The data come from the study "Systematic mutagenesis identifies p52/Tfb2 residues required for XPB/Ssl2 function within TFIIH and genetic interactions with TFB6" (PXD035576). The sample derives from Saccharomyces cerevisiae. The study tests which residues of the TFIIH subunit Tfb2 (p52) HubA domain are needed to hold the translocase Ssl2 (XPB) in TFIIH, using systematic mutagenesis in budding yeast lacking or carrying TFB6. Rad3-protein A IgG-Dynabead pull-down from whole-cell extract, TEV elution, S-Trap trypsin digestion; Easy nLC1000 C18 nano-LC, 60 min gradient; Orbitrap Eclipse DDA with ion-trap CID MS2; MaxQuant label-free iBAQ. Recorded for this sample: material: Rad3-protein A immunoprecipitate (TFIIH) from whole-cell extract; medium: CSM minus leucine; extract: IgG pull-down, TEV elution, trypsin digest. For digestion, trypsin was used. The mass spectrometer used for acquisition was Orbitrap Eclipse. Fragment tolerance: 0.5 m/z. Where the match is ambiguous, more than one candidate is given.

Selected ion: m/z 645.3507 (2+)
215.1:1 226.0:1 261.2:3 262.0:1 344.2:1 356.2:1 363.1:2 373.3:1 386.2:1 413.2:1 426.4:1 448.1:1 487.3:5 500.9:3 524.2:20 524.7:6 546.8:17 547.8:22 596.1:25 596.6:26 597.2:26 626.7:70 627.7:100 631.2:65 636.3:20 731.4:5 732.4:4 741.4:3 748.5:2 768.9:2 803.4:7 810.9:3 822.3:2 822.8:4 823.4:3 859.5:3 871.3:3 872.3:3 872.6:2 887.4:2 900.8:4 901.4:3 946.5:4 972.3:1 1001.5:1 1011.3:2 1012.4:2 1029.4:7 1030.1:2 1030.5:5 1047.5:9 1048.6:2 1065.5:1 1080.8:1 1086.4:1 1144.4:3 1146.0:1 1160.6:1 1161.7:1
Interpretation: IETSKEDLINK
Reliability: 90%
Competing matches: none found
PTMs: none
Chemical formula: C55H96N14O21
Calculated mass: 1288.6874 Da
Share of listed intensity explained: 15%
Bond coverage: 6 of 10
Species: Saccharomyces cerevisiae
Neutral mass: 1288.687 Da
Peak labels: 261.2 is y2, 487.3 is y4, 524.2 is y9(2+), 636.3 is prec-H2O(2+), 731.4 is y6, 803.4 is b7, 859.5 is y7, 946.5 is y8, 1047.5 is y9, 1048.6 is y9 M+1